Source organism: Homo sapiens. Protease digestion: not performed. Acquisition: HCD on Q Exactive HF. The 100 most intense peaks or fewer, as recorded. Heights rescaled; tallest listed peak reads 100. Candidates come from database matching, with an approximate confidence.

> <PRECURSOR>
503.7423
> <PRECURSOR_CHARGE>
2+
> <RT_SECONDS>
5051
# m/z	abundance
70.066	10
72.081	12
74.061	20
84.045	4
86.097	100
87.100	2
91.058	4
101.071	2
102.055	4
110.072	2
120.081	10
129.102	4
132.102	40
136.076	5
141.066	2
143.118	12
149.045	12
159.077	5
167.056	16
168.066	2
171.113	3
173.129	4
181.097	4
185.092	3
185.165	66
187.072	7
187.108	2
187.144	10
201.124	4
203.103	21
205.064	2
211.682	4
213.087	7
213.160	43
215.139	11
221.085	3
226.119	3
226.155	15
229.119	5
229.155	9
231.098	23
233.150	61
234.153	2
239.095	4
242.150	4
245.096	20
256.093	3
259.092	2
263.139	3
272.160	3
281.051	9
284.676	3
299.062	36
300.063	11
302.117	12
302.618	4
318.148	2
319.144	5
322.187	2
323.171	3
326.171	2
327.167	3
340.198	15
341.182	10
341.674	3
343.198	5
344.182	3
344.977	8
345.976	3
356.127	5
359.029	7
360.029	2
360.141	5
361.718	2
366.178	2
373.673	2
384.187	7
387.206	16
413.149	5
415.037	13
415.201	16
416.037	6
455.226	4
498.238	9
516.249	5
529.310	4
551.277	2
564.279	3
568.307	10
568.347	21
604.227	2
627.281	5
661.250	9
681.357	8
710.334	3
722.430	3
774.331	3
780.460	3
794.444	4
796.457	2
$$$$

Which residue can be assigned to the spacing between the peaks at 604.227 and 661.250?
The spacing of 57.023 matches glycine (G), whose residue mass is 57.021.

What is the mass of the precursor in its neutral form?
A neutral mass of 1005.470 Da follows from (m/z − 1.00728) × 2.

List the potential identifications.
TEEPM[Oxidation]GITL
Confidence: near certain
Also possible: none found

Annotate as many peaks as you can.
132.10 is y1, 233.15 is y2, 231.10 is b2, 360.14 is b3, 604.23 is b5, 661.25 is b6, 774.33 is b7, 215.14 is y2-H2O, 213.09 is b2-H2O, 710.33 is b7-CH4SO, 74.06 is a1, 203.10 is a2, 272.16 is GIT internal, 302.12 is PM[Oxidation]G internal, 318.15 is M[Oxidation]GI internal, 415.20 is PM[Oxidation]GI internal, 516.25 is PM[Oxidation]GIT internal, 70.07 is immonium P, 84.05 is immonium E-H2O, 86.10 is immonium L/I, 102.06 is immonium E, 87.10 is immonium L/I 13C, 234.15 is y2 13C

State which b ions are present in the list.
b2, b3, b5, b6 and b7.

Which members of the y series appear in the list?
y1 and y2.

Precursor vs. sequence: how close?
The expected m/z is 503.7417, making the error +1.2 ppm.

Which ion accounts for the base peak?
The ion at m/z 86.097 is immonium L/I, corresponding to the immonium ion of leucine or isoleucine.